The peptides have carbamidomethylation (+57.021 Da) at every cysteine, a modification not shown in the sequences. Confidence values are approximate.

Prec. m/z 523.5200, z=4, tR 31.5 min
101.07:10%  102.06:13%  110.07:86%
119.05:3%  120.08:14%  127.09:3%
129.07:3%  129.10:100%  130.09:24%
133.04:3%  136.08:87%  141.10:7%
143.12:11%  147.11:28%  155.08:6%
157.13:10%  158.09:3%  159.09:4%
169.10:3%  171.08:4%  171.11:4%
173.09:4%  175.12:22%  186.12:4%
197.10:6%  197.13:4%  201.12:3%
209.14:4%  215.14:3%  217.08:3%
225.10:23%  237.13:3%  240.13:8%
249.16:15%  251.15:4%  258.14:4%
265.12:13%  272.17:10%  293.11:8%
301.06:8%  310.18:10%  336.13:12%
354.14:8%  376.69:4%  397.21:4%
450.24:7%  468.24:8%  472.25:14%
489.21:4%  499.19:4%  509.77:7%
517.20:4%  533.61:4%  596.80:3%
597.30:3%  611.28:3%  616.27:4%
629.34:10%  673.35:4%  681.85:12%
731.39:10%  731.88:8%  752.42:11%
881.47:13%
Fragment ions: immonium E = 102.06, immonium H = 110.07, y1-H2O = 129.10, y1-NH3 = 130.09, immonium Y = 136.08, int GI-CO = 143.12, y1 = 147.11, int GI = 171.11, int GK = 186.12, int SH-CO = 197.10, int IS = 201.12, int HV-CO = 209.14, int ES = 217.08, int SH = 225.10, int HV = 237.13, int GIS-H2O = 240.13, a2 = 249.16, int GIS = 258.14, int YE-CO = 265.12, int YE = 293.11, y2 = 310.18, int ESH-H2O = 336.13, int ESH = 354.14, y3 = 397.21, b8²⁺ = 450.24, y4 = 468.24, y9²⁺ = 509.77, int YESH = 517.20, y15³⁺ = 533.61, y11²⁺ = 596.80, y11²⁺ isotope = 597.30, y13²⁺ = 681.85, y14²⁺ = 731.39, y7 = 752.42, y8 = 881.47
Match: IYESHVGISSHEGKVASYK
Certainty: firm
Calculated monoisotopic mass: 2090.0433 Da
Intensity explained: 75%
Bonds covered: 11 of 18
Protein: 1,4-alpha-glucan-branching enzyme (GBE1, Q04446)
Residues: 199-217
Observed mass: 2090.051 Da

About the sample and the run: Origin (species): Homo sapiens. Sample conditions: material: peripheral blood mononuclear cells; treatment: untreated control; extract: cytoplasmic proteins; method: LC-MS/MS, Q Exactive. Cleaved with trypsin. Fragmentation = HCD.